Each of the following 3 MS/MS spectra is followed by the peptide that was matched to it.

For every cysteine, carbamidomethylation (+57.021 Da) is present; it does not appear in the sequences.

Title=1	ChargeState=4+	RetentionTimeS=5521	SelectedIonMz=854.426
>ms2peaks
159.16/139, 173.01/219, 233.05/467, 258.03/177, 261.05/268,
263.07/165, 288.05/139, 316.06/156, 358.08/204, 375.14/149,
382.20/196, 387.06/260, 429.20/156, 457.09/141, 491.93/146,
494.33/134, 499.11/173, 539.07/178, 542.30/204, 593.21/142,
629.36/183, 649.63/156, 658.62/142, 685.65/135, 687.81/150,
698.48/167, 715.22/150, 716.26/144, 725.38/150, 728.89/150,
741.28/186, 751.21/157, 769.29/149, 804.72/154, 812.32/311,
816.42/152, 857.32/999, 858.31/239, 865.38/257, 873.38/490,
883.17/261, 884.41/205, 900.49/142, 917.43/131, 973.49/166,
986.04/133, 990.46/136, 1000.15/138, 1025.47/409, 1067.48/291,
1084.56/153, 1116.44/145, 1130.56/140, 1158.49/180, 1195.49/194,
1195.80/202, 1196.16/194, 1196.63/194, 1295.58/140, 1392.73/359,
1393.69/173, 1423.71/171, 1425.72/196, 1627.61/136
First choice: AADEDKINPAPYLTCESFPHAVDHILQHLL, probability 0.90
PTMs: only the fixed ones; Monoisotopic mass: 3413.6714 Da; Matched intensity: 32%; Cleavages seen: 10 of 29; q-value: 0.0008; Residues whose order the peaks leave open: A1-D3, D5-K6, I7-N8, P9-A10, P11-F18, A21-D23, H24-Q27, H28-L30
Marked peaks: 857.32 is b8, 873.38 is y7, 1025.47 is b10, 1392.73 is y12, 387.06 is b4, 858.31 is b8 iso1, 1195.80 is y20++, 382.20 is y3, 1158.49 is y10, 258.03 is b3, 1393.69 is y12 iso1, 316.06 is b6++, 429.20 is b8++, 1295.58 is y11

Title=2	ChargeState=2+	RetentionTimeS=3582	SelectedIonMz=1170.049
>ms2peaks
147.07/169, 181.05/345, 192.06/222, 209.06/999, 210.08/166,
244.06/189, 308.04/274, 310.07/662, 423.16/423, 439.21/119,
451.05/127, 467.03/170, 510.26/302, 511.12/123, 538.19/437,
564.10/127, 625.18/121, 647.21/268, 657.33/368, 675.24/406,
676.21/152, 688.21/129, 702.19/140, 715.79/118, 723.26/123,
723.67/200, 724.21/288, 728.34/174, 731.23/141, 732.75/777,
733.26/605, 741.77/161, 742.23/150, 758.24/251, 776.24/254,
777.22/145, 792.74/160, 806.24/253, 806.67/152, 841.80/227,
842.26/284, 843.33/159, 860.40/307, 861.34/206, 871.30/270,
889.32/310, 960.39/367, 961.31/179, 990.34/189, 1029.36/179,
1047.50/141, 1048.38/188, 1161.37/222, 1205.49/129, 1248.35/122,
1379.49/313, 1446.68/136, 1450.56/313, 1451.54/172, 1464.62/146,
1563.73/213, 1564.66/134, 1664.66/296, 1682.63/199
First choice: AHVDDHTLASSNTDFAFSLYK, probability 0.99
PTMs: none; Monoisotopic mass: 2338.0866 Da; Matched intensity: 68%; Cleavages seen: 17 of 20; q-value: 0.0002; Residues whose order the peaks leave open: A1-H2, S18-L19
Marked peaks: 209.06 is b2, 732.75 is b14++, 310.07 is y2, 538.19 is b5, 423.16 is y3 or b4, 675.24 is b6, 657.33 is y5, 960.39 is b9, 181.05 is a2, 1379.49 is y12, 1450.56 is y13, 889.32 is b8, 510.26 is y4, 1664.66 is y15 or b16-H2O, 308.04 is b3, 871.30 is b8-H2O, 647.21 is a6, 776.24 is b7, 806.24 is b15++, 758.24 is b7-H2O, 841.80 is b16++, 1563.73 is y14, 1682.63 is b16, 990.34 is y8, 961.31 is b9 iso1, 1029.36 is b10-H2O, 728.34 is y6, 1451.54 is y13 iso1, 147.07 is y1, 676.21 is b6 iso1, 1464.62 is b14, 777.22 is b7 iso1, 1047.50 is b10, 1564.66 is y14 iso1, 1205.49 is y10, 511.12 is y4 iso1, 1248.35 is b12

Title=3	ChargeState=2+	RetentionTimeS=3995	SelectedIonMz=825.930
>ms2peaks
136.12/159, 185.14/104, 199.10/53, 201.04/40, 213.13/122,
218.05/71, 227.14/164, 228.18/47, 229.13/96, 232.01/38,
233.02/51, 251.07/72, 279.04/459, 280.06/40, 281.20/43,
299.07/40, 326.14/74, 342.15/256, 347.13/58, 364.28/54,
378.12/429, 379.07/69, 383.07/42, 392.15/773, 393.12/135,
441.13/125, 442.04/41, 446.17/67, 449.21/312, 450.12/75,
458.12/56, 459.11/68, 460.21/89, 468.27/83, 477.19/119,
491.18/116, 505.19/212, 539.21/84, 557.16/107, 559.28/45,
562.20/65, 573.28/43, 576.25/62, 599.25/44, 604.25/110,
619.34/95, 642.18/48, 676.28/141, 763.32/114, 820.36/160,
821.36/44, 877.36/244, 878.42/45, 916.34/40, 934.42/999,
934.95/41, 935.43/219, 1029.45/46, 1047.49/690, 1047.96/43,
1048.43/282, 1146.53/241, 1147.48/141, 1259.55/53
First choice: YDLLVIGGGSGGLACAK, probability 0.99
PTMs: only the fixed ones; Monoisotopic mass: 1649.8447 Da; Matched intensity: 67%; Cleavages seen: 14 of 16; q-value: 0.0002; Residues whose order the peaks leave open: Y1-D2, A16-K17
Marked peaks: 934.42 is y11, 392.15 is b3, 1047.49 is y12, 279.04 is b2, 378.12 is y3, 449.21 is y4, 877.36 is y10, 1146.53 is y13, 505.19 is b4, 820.36 is y9, 676.28 is y7, 1147.48 is y13 iso1, 393.12 is b3 iso1, 477.19 is a4, 763.32 is y8, 604.25 is b5, 619.34 is y6, 450.12 is y4 iso1, 251.07 is a2, 218.05 is y2, 379.07 is y3 iso1, 562.20 is y5, 576.25 is a5, 364.28 is a3, 1259.55 is y14, 1029.45 is y12-H2O, 878.42 is y10 iso1, 821.36 is y9 iso1, 916.34 is y11-H2O, 201.04 is y2-NH3

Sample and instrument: Cleavage enzyme: trypsin. The technique used to fragment the peptides was HCD. Fragment tolerance: 0.5 m/z.